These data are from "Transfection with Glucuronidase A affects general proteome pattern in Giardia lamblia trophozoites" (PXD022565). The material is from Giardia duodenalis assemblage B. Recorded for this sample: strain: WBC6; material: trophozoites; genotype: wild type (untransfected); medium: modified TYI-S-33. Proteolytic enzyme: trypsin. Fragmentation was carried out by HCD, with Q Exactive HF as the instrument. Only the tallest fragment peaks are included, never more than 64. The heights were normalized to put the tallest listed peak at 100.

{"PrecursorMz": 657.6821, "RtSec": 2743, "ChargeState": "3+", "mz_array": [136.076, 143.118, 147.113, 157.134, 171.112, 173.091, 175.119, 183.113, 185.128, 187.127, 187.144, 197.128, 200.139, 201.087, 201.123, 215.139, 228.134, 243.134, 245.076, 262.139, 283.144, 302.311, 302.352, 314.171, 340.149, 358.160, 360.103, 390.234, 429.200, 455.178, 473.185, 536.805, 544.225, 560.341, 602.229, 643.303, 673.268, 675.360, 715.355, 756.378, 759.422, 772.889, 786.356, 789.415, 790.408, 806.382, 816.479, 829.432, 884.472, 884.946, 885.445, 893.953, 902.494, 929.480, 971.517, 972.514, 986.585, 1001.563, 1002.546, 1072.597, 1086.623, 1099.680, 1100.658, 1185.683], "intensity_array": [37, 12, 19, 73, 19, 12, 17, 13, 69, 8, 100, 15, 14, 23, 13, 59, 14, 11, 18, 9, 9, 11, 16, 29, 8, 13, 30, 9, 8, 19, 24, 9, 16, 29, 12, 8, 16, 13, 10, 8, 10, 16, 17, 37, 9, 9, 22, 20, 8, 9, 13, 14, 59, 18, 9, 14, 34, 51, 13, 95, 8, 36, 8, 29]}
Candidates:
- IAELDDEIAVLNDGLKDK, probability 0.99
Mods: none
Cleavages seen: 14 of 17
Measured neutral mass: 1970.024 Da
Residues the ladder does not order: D5-E7, G14-L15
Explained peaks:
147.113 → y1
262.139 → y2
390.234 → y3
560.341 → y5
675.360 → y6
789.415 → y7
902.494 → y8
1001.563 → y9
1072.597 → y10
536.805 → y10(2+)
1185.683 → y11
772.889 → y14(2+)
829.432 → y15(2+)
893.953 → y16(2+)
929.480 → y17(2+)
185.128 → b2
314.171 → b3
786.356 → b7
884.472 → y8-H2O
884.946 → y16-H2O(2+)
885.445 → y16-NH3(2+)
157.134 → a2
143.118 → int. AV-CO
171.112 → int. AV
173.091 → int. AE-CO
200.139 → int. LN-CO
201.087 → int. AE
215.139 → int. EL-CO
228.134 → int. LN
243.134 → int. EL
245.076 → int. DE
340.149 → int. ELD-H2O
358.160 → int. ELD
360.103 → int. DDE
429.200 → int. AELD
473.185 → int. ELDD